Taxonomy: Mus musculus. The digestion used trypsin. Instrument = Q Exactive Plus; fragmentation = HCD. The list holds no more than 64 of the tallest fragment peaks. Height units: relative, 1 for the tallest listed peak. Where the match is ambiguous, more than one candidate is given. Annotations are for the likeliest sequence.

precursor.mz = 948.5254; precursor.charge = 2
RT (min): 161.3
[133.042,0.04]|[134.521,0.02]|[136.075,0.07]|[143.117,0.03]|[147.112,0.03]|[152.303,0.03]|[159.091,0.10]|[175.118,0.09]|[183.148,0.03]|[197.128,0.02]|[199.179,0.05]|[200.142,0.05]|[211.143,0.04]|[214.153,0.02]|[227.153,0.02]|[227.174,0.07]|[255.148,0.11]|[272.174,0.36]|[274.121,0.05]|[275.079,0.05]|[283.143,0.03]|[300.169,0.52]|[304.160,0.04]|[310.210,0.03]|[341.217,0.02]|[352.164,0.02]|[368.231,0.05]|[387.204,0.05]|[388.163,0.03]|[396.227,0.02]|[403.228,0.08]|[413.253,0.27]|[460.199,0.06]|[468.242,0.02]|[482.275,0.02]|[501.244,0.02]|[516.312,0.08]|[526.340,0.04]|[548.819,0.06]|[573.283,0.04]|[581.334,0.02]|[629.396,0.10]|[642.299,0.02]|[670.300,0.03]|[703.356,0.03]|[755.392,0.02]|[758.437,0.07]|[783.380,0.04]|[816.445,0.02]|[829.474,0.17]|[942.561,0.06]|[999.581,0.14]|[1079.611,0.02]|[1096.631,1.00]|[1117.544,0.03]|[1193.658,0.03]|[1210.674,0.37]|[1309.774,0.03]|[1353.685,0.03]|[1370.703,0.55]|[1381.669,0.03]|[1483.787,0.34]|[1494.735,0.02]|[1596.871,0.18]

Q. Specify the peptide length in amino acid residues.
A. Peptide length = 16 residues.

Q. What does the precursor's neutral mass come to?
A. (m/z − 1.00728) × 2 = 1895.036 Da.

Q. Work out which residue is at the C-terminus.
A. R, arginine.

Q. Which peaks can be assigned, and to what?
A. y1 +R 175.12 | y2 +E 304.16 | y3 +V 403.23 | y4 +I 516.31 | y5 +I 629.40 | y6 +E 758.44 | y7 +A 829.47 | y8 +L 942.56 | y9 +G 999.58 | y10 +P 1096.63 | y10^2 548.82 | y11 +N 1210.67 | y12 +C[Carbamidomethyl] 1370.70 | y13 +L 1483.79 | y14 +L 1596.87 | b2 +WL 300.17 | b3 +L 413.25 | b4 +L 526.34 | y10-NH3 1079.61 | y12-NH3 1353.69 | b6-NH3 783.38 | a2 272.17 | int(LL-CO) 199.18 | int(LL) 227.17 | int(LC[Carbamidomethyl]) 274.12 | int(C[Carbamidomethyl]N) 275.08 | int(LLC[Carbamidomethyl]) 387.20 | int(LC[Carbamidomethyl]N) 388.16 | int(PGLAE) 468.24 | int(LLC[Carbamidomethyl]N) 501.24 | immonium C(cam) 133.04 | immonium W 159.09

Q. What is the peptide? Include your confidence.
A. WLLLC[Carbamidomethyl]NPGLAEIIVER
Reliability: firm